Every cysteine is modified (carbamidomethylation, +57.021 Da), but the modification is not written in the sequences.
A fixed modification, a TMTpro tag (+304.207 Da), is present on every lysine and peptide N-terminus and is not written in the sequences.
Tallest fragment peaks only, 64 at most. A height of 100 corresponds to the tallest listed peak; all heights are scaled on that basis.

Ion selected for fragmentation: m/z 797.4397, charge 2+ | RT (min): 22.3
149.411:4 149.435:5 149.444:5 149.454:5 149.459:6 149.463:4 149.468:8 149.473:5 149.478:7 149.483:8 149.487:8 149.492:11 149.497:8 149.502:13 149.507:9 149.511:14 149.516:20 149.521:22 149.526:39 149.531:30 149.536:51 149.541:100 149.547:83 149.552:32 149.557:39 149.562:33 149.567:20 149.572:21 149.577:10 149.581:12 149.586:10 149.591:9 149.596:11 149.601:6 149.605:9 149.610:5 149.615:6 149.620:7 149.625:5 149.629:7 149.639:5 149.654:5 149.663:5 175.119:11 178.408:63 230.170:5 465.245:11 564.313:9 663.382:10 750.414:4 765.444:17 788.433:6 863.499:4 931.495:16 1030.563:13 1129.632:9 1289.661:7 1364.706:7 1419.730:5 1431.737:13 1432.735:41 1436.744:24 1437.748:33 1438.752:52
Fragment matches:
y1	175.12
b1	465.25
b2	564.31
b3	663.38
b4	750.41
precursor-H2O^2+	788.43
b5	863.50
y9	931.50
y10	1030.56
y11	1129.63
Candidates, best first:
1) CVVSLSGNQAVR - 85%
Mods: only the fixed ones
Elemental formula: C60[13C]7H117N19[15N]2O21S
Bond coverage: 6 of 11
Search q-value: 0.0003
From protein: ATP-dependent 6-phosphofructokinase, muscle type (PFKM, P08237)
Residues: 334-345
Taxon: Homo sapiens
Termini: one end was not made by the enzyme
Residues the ladder does not order: S6-V11

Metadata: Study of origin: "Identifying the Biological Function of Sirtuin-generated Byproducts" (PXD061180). The sample derives from Homo sapiens. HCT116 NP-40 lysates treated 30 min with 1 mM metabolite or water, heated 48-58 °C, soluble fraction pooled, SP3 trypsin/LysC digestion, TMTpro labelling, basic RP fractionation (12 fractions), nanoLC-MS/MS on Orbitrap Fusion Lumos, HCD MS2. Experimental condition: strain: HCT116; material: cell lysate; extract: soluble fraction after 48-58 °C heat gradient; multiplexed treatments: water control, O-acetyl-ADP-ribose, ADP-ribose, nicotinamide, NAD, AMP (1 mM each). Proteins were proteolysed with trypsin. Peptides were fragmented with HCD and the spectra were recorded on Orbitrap Fusion Lumos.